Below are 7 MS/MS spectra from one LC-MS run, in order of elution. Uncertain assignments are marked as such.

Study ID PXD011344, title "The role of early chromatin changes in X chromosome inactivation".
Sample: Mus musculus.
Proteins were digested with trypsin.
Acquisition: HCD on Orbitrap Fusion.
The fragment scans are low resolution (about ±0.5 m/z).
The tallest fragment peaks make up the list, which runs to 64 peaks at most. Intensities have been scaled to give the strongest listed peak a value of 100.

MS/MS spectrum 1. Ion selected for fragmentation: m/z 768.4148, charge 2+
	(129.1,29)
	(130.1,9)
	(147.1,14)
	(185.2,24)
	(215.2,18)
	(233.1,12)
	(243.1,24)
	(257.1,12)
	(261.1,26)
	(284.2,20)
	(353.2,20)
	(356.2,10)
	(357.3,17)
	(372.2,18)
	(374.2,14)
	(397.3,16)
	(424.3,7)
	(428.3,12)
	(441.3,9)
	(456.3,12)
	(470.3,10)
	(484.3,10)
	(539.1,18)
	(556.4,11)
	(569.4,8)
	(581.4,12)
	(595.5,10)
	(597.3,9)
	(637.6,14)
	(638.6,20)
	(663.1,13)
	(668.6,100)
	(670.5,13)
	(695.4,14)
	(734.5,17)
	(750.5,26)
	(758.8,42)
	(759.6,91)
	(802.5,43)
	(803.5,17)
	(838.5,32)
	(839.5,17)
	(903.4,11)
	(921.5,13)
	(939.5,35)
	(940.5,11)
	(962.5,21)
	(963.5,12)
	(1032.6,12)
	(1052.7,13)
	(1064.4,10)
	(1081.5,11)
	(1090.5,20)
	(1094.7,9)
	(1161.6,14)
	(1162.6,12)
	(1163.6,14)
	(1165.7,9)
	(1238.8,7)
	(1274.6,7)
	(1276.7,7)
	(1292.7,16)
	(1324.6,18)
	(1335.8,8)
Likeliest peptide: QQLAQQ[Deamidated]PANGAAPLK, 0.40; QQLAQQPAN[Deamidated]GAAPLK, 0.30; QQLAQQPANGAAPLK via the M+1 peak, 0.25
Protein's organism: Mus musculus
Ion assignments for the first candidate:
129.1	y1-H2O+
147.1	y1+
243.1	y2-NH3+
257.1	b2+
353.2	b3-NH3+
357.3	y3+
424.3	b4-NH3+
428.3	y4+
441.3	b4+
484.3	y10++
556.4	y6+
569.4	b5+
670.5	y7+
759.6	parent-H2O++
838.5	y9+
839.5	y9+ isotope
962.5	b9-H2O+
1090.5	b11-H2O+
1161.6	b12-H2O+
1276.7	b13+

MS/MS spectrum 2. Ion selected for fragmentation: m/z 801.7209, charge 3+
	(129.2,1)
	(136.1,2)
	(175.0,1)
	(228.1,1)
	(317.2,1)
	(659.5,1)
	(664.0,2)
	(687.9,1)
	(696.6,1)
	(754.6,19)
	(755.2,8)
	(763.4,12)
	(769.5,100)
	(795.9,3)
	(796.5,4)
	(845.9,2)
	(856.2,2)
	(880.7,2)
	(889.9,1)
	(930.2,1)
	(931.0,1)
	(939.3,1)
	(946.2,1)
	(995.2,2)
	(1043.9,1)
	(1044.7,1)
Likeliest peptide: SSAAVETS[Phospho]PRRFSFSPSAVSPR, 0.60; SSAAVETSPRRFSFS[Phospho]PSAVSPR, 0.10; SSAAVETSPRRFSFSPSAVS[Phospho]PR, 0.05; another sequence or form, 0.25
Ion assignments for the first candidate:
769.5	parent-H3PO4+++

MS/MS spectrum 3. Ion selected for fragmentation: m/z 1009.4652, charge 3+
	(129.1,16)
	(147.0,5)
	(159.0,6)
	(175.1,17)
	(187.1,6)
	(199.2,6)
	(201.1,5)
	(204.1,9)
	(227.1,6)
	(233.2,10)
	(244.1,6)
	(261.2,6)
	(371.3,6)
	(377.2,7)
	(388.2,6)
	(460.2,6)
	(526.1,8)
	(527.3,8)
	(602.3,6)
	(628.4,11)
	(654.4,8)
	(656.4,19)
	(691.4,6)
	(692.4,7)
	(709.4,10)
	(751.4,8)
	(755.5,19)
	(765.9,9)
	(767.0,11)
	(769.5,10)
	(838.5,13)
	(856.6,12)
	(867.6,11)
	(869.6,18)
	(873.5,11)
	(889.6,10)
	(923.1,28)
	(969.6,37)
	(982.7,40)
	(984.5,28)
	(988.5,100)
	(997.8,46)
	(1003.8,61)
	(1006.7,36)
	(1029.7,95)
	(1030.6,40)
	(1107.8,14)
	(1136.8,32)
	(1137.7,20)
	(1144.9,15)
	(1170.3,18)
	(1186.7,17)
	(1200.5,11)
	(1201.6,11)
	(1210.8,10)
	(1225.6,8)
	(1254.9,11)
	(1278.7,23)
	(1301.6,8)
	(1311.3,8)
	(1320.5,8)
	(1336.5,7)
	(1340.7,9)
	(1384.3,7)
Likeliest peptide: FLSNGHVTIPGQQDKDM[Oxidation]FQETMEAMR, 0.90
Ion assignments:
175.1	y1+
233.2	a2+
261.2	b2+
377.2	y3+
628.4	a6+
654.4	y16+++
656.4	b6+
755.5	b7+
767.0	y12++
838.5	b8-H2O+
856.6	b8+
867.6	y7+
869.6	b16++
923.1	y24+++
969.6	b9+
1003.8	parent-H2O+++
1029.7	y17++
1136.8	y19++
1254.9	y21++

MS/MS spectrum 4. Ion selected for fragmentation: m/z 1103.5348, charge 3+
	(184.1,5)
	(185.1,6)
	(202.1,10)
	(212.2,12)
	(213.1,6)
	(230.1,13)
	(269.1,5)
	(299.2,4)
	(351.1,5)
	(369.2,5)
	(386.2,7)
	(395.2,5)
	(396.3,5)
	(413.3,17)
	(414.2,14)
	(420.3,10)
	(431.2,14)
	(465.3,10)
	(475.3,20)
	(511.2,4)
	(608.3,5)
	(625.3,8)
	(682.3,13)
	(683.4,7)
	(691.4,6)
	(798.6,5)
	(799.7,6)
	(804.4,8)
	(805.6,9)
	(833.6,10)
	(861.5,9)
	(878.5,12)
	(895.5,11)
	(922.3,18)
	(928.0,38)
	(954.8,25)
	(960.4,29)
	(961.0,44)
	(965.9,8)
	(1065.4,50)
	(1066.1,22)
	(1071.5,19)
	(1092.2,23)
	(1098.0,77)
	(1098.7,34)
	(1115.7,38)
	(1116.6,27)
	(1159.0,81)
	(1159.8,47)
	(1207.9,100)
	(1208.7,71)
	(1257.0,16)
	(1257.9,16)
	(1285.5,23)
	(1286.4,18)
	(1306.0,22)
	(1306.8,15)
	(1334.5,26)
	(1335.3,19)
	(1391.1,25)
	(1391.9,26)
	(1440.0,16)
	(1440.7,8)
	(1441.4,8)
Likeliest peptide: QTSNPNGPVPQYQTTTRVGS[Phospho]PLTLTDAQTR, 0.60; QTSNPNGPVPQY[Phospho]QTTTRVGSPLTLTDAQTR, 0.20; another sequence or form, 0.20
Ion assignments for the first candidate:
202.1	a2+
212.2	b2-H2O+
230.1	b2+
299.2	b3-H2O+
386.2	y3-H2O+
413.3	b4-H2O+
431.2	b4+
475.3	y4+
511.2	b5-NH3+
625.3	b6-NH3+
682.3	b7-NH3+
683.4	b7-NH3+ isotope
691.4	y6+
804.4	y7+
805.6	y21+++
878.5	b9-NH3+
895.5	b9+
928.0	y25+++
960.4	y26+++
1098.7	y10-NH3+
1115.7	y10+
1116.6	y10+ isotope
1159.0	y20++
1207.9	y21++
1257.0	y22++ or y23-H3PO4++
1306.0	y23++
1334.5	y24++
1391.1	y25++ or y26-H3PO4++
1440.0	y26++

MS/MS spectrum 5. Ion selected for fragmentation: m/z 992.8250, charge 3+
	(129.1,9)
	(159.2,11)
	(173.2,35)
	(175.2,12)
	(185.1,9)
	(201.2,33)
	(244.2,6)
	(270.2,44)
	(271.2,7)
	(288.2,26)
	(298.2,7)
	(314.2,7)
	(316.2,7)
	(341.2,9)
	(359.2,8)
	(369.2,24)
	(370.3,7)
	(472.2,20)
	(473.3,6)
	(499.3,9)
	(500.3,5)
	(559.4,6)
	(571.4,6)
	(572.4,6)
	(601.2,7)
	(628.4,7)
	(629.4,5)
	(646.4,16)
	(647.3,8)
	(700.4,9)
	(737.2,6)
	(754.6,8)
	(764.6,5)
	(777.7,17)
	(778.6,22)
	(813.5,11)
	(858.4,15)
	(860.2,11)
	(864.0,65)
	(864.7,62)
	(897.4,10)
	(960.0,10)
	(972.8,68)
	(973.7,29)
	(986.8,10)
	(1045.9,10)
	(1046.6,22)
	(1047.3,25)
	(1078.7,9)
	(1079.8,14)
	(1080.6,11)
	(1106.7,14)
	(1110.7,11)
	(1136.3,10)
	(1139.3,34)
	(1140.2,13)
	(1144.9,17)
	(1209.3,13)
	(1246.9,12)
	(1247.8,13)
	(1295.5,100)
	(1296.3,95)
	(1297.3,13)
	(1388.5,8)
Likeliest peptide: TVSVPSEGQFPEYPQ[Deamidated]EGTTKLEVPAER, 0.65; TVSVPSEGQFPEYPQEGTTKLEVPAER via the M+1 peak, 0.05; TVSVPSEGQ[Deamidated]FPEYPQEGTTKLEVPAER, 0.05; another sequence or form, 0.25
Ion assignments for the first candidate:
173.2	a2+
175.2	y1+
201.2	b2+
270.2	b3-H2O+
288.2	b3+
359.2	a4+
369.2	b4-H2O+
370.3	b4-H2O+ isotope
472.2	y4+
473.3	y4+ isotope
601.2	y11++
700.4	y6+ or b7+
778.6	y14++
813.5	y7+
860.2	y15++
864.0	y23+++
897.4	y24+++
972.8	y17++
1046.6	y18++
1110.7	y19++
1139.3	y20++ or b21++
1295.5	y23++

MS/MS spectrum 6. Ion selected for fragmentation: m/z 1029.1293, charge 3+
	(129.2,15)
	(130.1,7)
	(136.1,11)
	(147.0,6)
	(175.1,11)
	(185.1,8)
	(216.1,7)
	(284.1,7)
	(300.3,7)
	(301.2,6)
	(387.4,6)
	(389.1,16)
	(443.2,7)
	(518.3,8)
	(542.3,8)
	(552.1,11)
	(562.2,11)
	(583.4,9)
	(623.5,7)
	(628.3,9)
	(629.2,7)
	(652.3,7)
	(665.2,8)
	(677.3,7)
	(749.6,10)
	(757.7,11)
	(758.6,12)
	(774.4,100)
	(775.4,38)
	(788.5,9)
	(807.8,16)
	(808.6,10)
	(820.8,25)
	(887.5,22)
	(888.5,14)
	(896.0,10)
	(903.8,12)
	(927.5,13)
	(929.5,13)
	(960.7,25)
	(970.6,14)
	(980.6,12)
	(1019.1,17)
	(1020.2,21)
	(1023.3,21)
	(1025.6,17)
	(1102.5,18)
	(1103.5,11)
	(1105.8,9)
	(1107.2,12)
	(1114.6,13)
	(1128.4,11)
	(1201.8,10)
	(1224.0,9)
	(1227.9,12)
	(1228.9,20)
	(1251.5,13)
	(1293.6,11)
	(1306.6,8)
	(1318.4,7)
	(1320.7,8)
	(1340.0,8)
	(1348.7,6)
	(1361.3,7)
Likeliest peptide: SWDYIEGQTEATATVNSESQIPDSNGER via the M+1 peak, 0.90
Protein's organism: Mus musculus
Ion assignments:
136.1	immonium Y
175.1	y1+
389.1	b3+
552.1	b4+ or y10++
562.2	y5+
665.2	b5+
677.3	y6+
774.4	y7+
775.4	y7+ isotope
887.5	y8+
888.5	y8+ isotope
927.5	b17++
929.5	y18-H2O++
1102.5	y10+
1103.5	y10+ isotope
1201.8	y23-H2O++
1318.4	y12+
1348.7	y25++

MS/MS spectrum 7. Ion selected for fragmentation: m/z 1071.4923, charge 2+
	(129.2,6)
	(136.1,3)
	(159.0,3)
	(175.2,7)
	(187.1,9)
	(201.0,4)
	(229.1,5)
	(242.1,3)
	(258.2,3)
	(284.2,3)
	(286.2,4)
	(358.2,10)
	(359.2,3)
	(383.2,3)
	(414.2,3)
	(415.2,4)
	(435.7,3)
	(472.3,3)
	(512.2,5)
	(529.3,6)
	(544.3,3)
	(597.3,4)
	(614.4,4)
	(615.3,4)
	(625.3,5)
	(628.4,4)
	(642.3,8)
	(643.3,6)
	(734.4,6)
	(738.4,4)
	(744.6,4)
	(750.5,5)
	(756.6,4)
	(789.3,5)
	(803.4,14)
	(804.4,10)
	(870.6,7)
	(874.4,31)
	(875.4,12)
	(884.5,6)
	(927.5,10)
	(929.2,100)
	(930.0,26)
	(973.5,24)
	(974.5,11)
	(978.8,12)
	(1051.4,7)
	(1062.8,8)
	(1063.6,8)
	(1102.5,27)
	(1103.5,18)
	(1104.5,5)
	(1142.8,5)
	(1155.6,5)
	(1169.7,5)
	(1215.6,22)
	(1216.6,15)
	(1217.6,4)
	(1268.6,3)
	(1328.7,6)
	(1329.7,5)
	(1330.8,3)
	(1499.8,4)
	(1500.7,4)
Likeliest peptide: GEVPM[Oxidation]E[Dehydrated]GNLLEVACHCSSLR, 0.50; GEVPME[Dehydrated]GNLLEVACH[Oxidation]CSSLR, 0.35; another sequence or form, 0.15
Protein's organism: Mus musculus
Ion assignments for the first candidate:
159.0	a2+
175.2	y1+
187.1	b2+
258.2	a3+
286.2	b3+
358.2	y3-NH3+
359.2	y3-NH3+ isotope
383.2	b4+
512.2	b5-H2O+
929.2	y17++
978.8	y18++
1062.8	parent-H2O++